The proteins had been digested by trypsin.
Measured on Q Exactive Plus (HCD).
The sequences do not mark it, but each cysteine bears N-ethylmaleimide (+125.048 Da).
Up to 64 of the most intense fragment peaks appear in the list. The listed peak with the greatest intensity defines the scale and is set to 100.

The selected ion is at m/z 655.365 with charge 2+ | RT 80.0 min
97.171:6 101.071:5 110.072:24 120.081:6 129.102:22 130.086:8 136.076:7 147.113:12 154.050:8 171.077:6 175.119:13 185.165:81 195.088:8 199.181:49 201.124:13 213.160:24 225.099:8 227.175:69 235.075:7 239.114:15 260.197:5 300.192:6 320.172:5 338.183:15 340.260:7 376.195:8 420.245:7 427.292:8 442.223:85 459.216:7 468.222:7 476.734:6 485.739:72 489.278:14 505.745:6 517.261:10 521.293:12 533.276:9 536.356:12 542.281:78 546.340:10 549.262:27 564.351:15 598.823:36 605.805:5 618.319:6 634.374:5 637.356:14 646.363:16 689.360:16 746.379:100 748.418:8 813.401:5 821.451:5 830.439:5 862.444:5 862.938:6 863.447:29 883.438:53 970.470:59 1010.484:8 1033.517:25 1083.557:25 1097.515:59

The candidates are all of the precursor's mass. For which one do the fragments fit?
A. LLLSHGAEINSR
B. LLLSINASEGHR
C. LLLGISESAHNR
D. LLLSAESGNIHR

Answer: A
Counting the matched b and y ions gives 18 for A, 11 for B, 8 for C and 11 for D.

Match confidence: near certain
Explained peaks: 110.07 (immonium H); 175.12 (y1); 195.09 (HG internal); 199.18 (a2); 201.12 (LS internal); 225.10 (SH internal); 227.18 (b2); 320.17 (LSH-H2O internal); 338.18 (LSH internal); 340.26 (b3); 376.20 (y3); 427.29 (b4); 442.22 (y8(2+)); 476.73 (y9-H2O(2+)); 485.74 (y9(2+)); 489.28 (y4); 533.28 (y10-H2O(2+)); 536.36 (a5); 542.28 (y10(2+)); 546.34 (b5-H2O); 564.35 (b5); 598.82 (y11(2+)); 618.32 (y5); 646.36 (p-H2O(2+)); 689.36 (y6); 746.38 (y7); 821.45 (b8); 883.44 (y8); 970.47 (y9); 1083.56 (y10)
Further peaks fit a co-eluting peptide: VISM[Oxidation]DNITSSVK, 2+, precursor 655.34. Ions: 147.11 (y1); 213.16 (b2); 300.19 (b3); 420.25 (y4); 521.29 (y5); 634.37 (y6); 748.42 (y7); 863.45 (y8); 1010.48 (y9); 1097.52 (y10)